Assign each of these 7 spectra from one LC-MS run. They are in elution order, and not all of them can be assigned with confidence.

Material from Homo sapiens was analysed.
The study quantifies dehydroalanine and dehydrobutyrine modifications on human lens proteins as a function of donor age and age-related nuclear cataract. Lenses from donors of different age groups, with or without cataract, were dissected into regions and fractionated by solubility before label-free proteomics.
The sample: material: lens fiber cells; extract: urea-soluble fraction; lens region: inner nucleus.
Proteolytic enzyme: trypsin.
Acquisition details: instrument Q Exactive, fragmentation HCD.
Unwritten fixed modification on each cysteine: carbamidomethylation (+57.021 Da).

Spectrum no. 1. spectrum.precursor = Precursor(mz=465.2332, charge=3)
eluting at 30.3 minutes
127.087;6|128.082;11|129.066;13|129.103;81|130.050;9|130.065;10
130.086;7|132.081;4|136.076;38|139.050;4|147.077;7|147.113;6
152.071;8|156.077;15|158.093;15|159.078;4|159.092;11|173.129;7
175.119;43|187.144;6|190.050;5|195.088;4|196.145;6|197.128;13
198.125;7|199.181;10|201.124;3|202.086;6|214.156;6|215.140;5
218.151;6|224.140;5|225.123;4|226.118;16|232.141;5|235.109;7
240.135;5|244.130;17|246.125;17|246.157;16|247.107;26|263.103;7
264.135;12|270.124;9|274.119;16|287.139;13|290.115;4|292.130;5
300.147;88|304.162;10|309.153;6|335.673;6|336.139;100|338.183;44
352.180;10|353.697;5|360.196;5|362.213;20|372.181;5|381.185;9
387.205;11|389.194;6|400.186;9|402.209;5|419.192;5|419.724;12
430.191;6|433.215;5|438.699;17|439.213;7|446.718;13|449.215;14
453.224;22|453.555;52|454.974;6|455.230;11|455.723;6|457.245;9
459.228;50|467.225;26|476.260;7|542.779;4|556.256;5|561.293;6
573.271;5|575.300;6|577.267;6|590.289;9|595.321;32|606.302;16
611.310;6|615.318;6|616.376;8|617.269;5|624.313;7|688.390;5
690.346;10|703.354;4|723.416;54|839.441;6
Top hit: QYLLDKKEYR plus a calcium ion in place of two protons (+37.947 Da), site not determined (confidence 90%)
Species: Homo sapiens
Explained peaks:
- 175.119: y1 +R
- 338.183: y2 +Y
- 467.225: y3 +E
- 595.321: y4 +K
- 723.416: y5 +K
- 362.213: y5++
- 438.699: y6++ +D[+37.9469]
- 292.130: b2 +QY
- 400.186: b6++
- 158.093: y1-NH3
- 449.215: y3-H2O
- 353.697: y5-NH3++
- 542.779: y8-H2O++
- 624.313: y9-H2O++
- 274.119: b2-H2O
- 387.205: b3-H2O
- 455.230: b7-H2O++
- 455.723: b7-NH3++
- 264.135: a2
- 459.228: prec-H2O+++
- 136.076: Y immonium

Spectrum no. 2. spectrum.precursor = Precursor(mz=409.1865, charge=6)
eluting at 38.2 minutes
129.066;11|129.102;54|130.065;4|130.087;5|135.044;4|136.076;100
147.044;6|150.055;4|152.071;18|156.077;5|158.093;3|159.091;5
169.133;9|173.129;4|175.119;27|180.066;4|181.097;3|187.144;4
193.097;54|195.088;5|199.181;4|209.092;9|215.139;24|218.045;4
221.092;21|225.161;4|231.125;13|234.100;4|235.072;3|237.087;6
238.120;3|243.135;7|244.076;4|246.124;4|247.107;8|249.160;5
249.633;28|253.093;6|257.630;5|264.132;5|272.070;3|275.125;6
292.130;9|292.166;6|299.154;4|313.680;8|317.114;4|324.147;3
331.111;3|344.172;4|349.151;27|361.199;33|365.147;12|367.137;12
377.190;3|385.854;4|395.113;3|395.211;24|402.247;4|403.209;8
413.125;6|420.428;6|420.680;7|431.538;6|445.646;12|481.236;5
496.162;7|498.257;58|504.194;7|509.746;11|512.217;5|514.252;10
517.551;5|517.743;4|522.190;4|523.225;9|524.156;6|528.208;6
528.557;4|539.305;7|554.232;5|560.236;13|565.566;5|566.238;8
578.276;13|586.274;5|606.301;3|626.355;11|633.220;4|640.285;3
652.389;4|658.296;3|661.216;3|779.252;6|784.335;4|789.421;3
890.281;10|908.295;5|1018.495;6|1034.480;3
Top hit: not identified

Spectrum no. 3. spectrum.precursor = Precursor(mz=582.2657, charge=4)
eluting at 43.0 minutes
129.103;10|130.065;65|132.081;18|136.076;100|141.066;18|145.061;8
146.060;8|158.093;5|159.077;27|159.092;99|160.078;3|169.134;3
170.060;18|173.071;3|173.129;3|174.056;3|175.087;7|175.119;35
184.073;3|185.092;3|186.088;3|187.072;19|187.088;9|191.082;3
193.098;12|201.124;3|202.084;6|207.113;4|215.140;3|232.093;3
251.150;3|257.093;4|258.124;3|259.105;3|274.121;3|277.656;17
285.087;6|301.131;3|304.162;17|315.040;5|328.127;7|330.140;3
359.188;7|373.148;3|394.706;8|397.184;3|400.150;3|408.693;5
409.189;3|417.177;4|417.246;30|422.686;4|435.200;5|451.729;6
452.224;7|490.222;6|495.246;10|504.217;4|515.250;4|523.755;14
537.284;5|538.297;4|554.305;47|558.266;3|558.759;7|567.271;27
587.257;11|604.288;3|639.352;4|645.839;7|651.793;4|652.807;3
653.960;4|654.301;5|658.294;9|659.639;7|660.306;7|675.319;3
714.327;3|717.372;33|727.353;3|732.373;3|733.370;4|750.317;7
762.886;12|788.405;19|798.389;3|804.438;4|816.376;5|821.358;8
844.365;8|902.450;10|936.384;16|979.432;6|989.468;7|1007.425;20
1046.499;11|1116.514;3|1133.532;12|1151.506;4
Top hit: GEYPRW[+31.9898]DAWSGSNAYHIER (confidence 85%)
Species: Homo sapiens
Explained peaks:
- 175.119: y1 +R
- 304.162: y2 +E
- 417.246: y3 +I
- 554.305: y4 +H
- 277.656: y4++
- 717.372: y5 +Y
- 359.188: y5++
- 788.405: y6 +A
- 394.706: y6++
- 902.450: y7 +N
- 451.729: y7++
- 495.246: y8++ +S
- 1046.499: y9 +G
- 523.755: y9++
- 1133.532: y10 +S
- 567.271: y10++
- 660.306: y11++ +W
- 659.639: y16+++
- 187.072: b2 +GE
- 821.358: b6
- 936.384: b7 +D
- 1007.425: b8 +A
- 504.217: b8++
- 158.093: y1-NH3
- 537.284: y4-NH3
- 1116.514: y10-NH3
- 558.266: y10-H2O++
- 558.759: y10-NH3++
- 651.793: y11-NH3++
- 159.077: a2
- 979.432: a8
- 145.061: internal SG
- 184.073: internal SN-H2O
- 186.088: internal NA
- 202.084: internal SN
- 232.093: internal SGS
- 251.150: internal HI
- 258.124: internal AW
- 259.105: internal GSN
- 274.121: internal WS
- 301.131: internal YH
- 330.140: internal GSNA
- 373.148: internal DAW
- 587.257: internal PRW[+31.9898]D
- 658.294: internal PRW[+31.9898]DA
- 136.076: Y immonium
- 159.092: W immonium

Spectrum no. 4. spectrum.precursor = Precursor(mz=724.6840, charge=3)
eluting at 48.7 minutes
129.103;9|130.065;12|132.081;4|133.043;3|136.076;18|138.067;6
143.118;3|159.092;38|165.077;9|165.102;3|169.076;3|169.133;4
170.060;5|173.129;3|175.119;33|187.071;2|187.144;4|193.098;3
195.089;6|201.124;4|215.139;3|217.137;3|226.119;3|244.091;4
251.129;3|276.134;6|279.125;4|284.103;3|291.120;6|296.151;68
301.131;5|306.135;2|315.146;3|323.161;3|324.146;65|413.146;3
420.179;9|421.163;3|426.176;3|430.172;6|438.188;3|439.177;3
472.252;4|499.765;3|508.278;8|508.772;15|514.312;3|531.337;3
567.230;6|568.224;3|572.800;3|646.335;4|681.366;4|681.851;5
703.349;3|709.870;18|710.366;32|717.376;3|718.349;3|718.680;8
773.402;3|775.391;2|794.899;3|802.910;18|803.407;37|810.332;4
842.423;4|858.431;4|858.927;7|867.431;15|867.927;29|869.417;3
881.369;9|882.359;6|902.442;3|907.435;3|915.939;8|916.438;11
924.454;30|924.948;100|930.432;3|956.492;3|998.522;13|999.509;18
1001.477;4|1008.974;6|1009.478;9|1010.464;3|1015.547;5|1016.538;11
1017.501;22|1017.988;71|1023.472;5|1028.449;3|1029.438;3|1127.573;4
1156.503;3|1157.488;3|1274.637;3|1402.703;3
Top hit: HWNEWGAFQPQ[+0.9840]MQSLRR (confidence 50%) / HWNEWGAFQPQMQ[+0.9840]SLRR (confidence 40%)
Positional isomers that this scan does not fully resolve.
Species: Homo sapiens
Explained peaks for the leading candidate:
- 175.119: y1 +R
- 531.337: y4 +SLR
- 1016.538: y8
- 508.772: y8++
- 572.800: y9++ +Q
- 646.335: y10++ +F
- 681.851: y11++ +A
- 710.366: y12++ +G
- 803.407: y13++ +W
- 867.927: y14++ +E
- 924.948: y15++ +N
- 1017.988: y16++ +W
- 324.146: b2 +HW
- 438.188: b3 +N
- 567.230: b4 +E
- 810.332: b6 +WG
- 881.369: b7 +A
- 1028.449: b8 +F
- 1156.503: b9 +Q
- 514.312: y4-NH3
- 773.402: y6-NH3
- 902.442: y7-NH3
- 998.522: y8-H2O
- 999.509: y8-NH3
- 499.765: y8-H2O++
- 1127.573: y9-NH3
- 1274.637: y10-NH3
- 1402.703: y12-NH3
- 794.899: y13-NH3++
- 858.927: y14-H2O++
- 915.939: y15-H2O++
- 916.438: y15-NH3++
- 1008.974: y16-H2O++
- 1009.478: y16-NH3++
- 306.135: b2-H2O
- 420.179: b3-H2O
- 421.163: b3-NH3
- 296.151: a2
- 718.680: prec-H2O+++
- 173.129: internal SL-CO
- 201.124: internal SL
- 226.119: internal QP
- 276.134: internal FQ
- 301.131: internal WN
- 315.146: internal WGA
- 430.172: internal WNE
- 159.092: W immonium

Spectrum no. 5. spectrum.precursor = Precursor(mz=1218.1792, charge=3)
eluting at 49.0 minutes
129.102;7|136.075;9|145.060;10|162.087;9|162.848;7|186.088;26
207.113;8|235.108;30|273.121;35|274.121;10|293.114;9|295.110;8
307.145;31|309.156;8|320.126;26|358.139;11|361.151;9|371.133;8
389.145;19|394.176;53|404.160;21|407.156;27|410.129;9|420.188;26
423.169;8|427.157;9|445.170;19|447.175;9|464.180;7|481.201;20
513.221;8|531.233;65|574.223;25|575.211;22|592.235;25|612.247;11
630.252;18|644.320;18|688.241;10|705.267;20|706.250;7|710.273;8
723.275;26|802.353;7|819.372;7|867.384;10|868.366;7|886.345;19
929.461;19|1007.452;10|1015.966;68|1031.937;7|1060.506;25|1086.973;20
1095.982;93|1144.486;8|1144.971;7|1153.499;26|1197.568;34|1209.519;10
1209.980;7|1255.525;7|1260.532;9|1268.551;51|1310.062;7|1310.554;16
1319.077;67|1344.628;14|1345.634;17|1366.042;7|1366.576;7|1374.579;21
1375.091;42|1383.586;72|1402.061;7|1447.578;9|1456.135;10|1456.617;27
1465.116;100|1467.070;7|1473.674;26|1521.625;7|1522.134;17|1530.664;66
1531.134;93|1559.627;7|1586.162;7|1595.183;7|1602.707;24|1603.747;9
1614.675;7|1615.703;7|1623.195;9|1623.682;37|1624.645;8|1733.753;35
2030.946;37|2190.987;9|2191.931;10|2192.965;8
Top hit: GDFSGQMYETTEDCPSIMEQ[+0.9840]FHMREIHSCK via the M+1 peak (confidence 90%)
Species: Homo sapiens
Explained peaks:
- 307.145: y2 +CK
- 394.176: y3 +S
- 531.233: y4 +H
- 644.320: y5 +I
- 929.461: y7 +RE
- 1060.506: y8 +M
- 1197.568: y9 +H
- 1344.628: y10 +F
- 1473.674: y11 +Q[+0.9840]
- 1602.707: y12 +E
- 1733.753: y13 +M
- 867.384: y13++
- 2030.946: y16 +PSI
- 1015.966: y16++
- 2190.987: y17 +C
- 1095.982: y17++
- 1153.499: y18++ +D
- 1268.551: y20++ +TE
- 1319.077: y21++ +T
- 1383.586: y22++ +E
- 1465.116: y23++ +Y
- 1530.664: y24++ +M
- 1623.195: y26++ +GQ
- 320.126: b3 +GDF
- 407.156: b4 +S
- 464.180: b5 +G
- 592.235: b6 +Q
- 723.275: b7 +M
- 886.345: b8 +Y
- 129.102: y1-H2O
- 513.221: y4-H2O
- 1007.452: y16-NH3++
- 1086.973: y17-H2O++
- 1144.486: y18-H2O++
- 1144.971: y18-NH3++
- 1209.519: y19-NH3++
- 1310.062: y21-H2O++
- 1310.554: y21-NH3++
- 1374.579: y22-H2O++
- 1375.091: y22-NH3++
- 1456.135: y23-H2O++
- 1521.625: y24-H2O++
- 1522.134: y24-NH3++
- 1586.162: y25-NH3++
- 1614.675: y26-NH3++
- 389.145: b4-H2O
- 574.223: b6-H2O
- 575.211: b6-NH3
- 705.267: b7-H2O
- 706.250: b7-NH3
- 145.060: a2
- 186.088: internal GQ
- 207.113: internal FS-CO
- 235.108: internal FS
- 273.121: internal SGQ
- 293.114: internal YE
- 295.110: internal MY
- 404.160: internal SGQM
- 420.188: internal FSGQ
- 423.169: internal QMY
- 447.175: internal TTED
- 136.075: Y immonium
- 1345.634: y10 iso1

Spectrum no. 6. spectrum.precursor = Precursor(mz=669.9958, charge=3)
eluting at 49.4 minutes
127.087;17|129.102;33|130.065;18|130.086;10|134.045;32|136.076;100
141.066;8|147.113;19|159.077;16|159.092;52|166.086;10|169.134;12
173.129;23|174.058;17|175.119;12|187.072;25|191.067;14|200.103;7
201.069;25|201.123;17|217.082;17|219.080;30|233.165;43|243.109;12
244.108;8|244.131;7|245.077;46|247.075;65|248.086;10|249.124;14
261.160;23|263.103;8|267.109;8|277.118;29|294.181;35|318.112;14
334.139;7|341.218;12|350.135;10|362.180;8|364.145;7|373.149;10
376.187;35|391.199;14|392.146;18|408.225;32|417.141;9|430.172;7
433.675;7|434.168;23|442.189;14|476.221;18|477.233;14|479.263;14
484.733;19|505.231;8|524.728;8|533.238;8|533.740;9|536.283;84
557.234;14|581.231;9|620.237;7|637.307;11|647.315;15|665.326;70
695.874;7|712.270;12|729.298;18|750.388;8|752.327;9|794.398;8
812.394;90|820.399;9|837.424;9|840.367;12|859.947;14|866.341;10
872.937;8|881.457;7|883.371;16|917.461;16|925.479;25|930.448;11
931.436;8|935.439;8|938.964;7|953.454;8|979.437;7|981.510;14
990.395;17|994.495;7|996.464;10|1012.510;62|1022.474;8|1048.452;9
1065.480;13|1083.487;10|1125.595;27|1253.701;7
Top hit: MDAQEHK[+43.0058]ISLFEGANFK (confidence 90%)
Species: Homo sapiens
Explained peaks:
- 147.113: y1 +K
- 294.181: y2 +F
- 408.225: y3 +N
- 479.263: y4 +A
- 536.283: y5 +G
- 665.326: y6 +E
- 812.394: y7 +F
- 925.479: y8 +L
- 1012.510: y9 +S
- 1125.595: y10 +I
- 881.457: y15++
- 938.964: y16++ +D
- 247.075: b2 +MD
- 318.112: b3 +A
- 712.270: b6 +QEH
- 883.371: b7 +K[+43.0058]
- 442.189: b7++
- 996.464: b8 +I
- 1083.487: b9 +S
- 931.436: b16++
- 129.102: y1-H2O
- 130.086: y1-NH3
- 391.199: y3-NH3
- 647.315: y6-H2O
- 994.495: y9-H2O
- 837.424: y14-NH3++
- 872.937: y15-NH3++
- 930.448: y16-NH3++
- 866.341: b7-NH3
- 433.675: b7-NH3++
- 979.437: b8-NH3
- 1065.480: b9-H2O
- 533.238: b9-H2O++
- 533.740: b9-NH3++
- 219.080: a2
- 159.077: internal DA-CO
- 173.129: internal IS-CO
- 187.072: internal DA
- 200.103: internal AQ
- 201.123: internal IS
- 233.165: internal LF-CO
- 243.109: internal GAN
- 249.124: internal FE-CO
- 261.160: internal LF
- 267.109: internal EH
- 277.118: internal FE
- 334.139: internal FEG
- 477.233: internal SLFE

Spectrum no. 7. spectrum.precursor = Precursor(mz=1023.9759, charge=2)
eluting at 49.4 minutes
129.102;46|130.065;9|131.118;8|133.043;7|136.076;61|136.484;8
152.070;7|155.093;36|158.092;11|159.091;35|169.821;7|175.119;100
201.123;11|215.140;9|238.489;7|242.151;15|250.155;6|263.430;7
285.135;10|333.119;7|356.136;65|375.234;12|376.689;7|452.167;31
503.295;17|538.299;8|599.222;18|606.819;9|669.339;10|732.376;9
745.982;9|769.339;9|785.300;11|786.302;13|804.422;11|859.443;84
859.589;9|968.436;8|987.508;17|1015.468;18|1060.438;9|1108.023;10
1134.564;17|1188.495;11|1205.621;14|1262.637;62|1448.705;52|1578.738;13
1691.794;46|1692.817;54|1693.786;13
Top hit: HW[+31.9898]NEWGAFQPQMQSLR (confidence 90%)
Species: Homo sapiens
Explained peaks:
- 175.119: y1 +R
- 375.234: y3 +SL
- 503.295: y4 +Q
- 859.443: y7 +PQM
- 987.508: y8 +Q
- 1134.564: y9 +F
- 1205.621: y10 +A
- 1262.637: y11 +G
- 1448.705: y12 +W
- 1691.794: y14 +NE
- 356.136: b2 +HW[+31.9898]
- 599.222: b4 +NE
- 785.300: b5 +W
- 1060.438: b8 +GAF
- 1188.495: b9 +Q
- 158.092: y1-NH3
- 452.167: b3-H2O
- 1015.468: prec-NH3++
- 201.123: internal SL
- 333.119: internal W[+31.9898]N
- 159.091: W immonium